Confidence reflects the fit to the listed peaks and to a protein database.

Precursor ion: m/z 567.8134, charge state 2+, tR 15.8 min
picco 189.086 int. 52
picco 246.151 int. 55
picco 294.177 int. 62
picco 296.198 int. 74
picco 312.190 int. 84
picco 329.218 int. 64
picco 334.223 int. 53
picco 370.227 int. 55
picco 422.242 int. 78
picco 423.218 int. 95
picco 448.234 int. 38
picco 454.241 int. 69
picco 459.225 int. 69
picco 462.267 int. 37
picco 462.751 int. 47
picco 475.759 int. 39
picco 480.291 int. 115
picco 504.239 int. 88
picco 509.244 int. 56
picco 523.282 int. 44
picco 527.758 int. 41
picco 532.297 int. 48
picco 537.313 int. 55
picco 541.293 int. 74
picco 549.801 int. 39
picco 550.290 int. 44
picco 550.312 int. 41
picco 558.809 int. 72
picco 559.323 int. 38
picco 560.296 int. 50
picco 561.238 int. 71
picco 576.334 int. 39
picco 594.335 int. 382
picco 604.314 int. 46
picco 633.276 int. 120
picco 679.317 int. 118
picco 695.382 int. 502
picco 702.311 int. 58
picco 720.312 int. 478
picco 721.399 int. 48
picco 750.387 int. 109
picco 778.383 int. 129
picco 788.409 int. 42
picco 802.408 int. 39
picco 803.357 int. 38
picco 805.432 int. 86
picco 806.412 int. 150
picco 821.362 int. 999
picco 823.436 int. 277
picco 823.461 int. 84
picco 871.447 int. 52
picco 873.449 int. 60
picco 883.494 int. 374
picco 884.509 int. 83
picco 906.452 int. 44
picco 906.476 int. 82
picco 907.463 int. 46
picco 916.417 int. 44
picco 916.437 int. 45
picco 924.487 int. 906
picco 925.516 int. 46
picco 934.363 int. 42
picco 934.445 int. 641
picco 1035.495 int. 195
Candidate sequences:
#1 [Delta:H(2)C(2)]-ALTQTGGPHVK	0.30
Precursor neutral mass: 1133.612 Da
Fragment annotation:
924.487,y9
695.382,y7
594.335,y6
823.436,y8
806.412,y8-17
480.291,y4
423.218,b4-17
805.432,y8-18
312.190,b3
906.476,y9-18
422.242,b4-18
541.293,b5
558.809,p-18(2+)
454.241,y9-17(2+)
294.177,b3-18
537.313,y5
871.447,b9-18
462.751,y9(2+)
907.463,y9-17
523.282,b5-18

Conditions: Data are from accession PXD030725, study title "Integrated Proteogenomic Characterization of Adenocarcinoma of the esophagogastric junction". The sample was taken from Homo sapiens. Conditions of this sample: material: esophagogastric junction tissue. Proteolytic enzyme: trypsin. Instrument for these spectra: autoflex.